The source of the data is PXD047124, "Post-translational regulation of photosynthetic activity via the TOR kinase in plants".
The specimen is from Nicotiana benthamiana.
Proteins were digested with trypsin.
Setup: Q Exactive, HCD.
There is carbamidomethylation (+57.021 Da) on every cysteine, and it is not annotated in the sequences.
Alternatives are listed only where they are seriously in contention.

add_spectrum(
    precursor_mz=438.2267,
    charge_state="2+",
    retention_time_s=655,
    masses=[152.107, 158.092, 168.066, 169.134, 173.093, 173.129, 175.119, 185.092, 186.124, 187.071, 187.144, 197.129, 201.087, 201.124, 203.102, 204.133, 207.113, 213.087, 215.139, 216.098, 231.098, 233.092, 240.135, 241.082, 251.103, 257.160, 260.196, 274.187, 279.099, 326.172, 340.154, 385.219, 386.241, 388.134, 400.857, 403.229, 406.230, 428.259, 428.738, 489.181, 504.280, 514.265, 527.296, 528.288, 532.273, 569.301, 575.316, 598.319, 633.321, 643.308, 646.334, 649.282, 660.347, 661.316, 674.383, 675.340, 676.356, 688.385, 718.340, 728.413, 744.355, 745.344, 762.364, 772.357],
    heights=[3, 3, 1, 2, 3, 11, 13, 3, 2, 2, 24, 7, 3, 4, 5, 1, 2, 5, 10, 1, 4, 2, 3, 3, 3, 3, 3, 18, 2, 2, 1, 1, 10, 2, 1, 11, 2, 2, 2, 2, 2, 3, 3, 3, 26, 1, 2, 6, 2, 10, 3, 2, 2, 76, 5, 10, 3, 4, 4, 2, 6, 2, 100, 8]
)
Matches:
1. ITEEEVR [0.99]
Modified residues: none
Chemical formula: C36H62N10O15
Error: -0.9 ppm
Share of listed intensity explained: 71%
Backbone bonds with an ion: 6 of 6
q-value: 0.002
Order not shown by the fragments: none
Fragment assignments:
- y1, 175.119
- y2, 274.187
- y3, 403.229
- y4, 532.273
- y5, 661.316
- y6, 762.364
- b2, 215.139
- y1-NH3, 158.092
- y2-NH3, 257.160
- y3-H2O, 385.219
- y4-H2O, 514.265
- y5-H2O, 643.308
- y6-H2O, 744.355
- y6-NH3, 745.344
- b2-H2O, 197.129
- b3-H2O, 326.172
- a2, 187.144
- int(TE-CO), 203.102
- int(TE-H2O), 213.087
- int(TE), 231.098
- int(EEE), 388.134
- int(TEEE), 489.181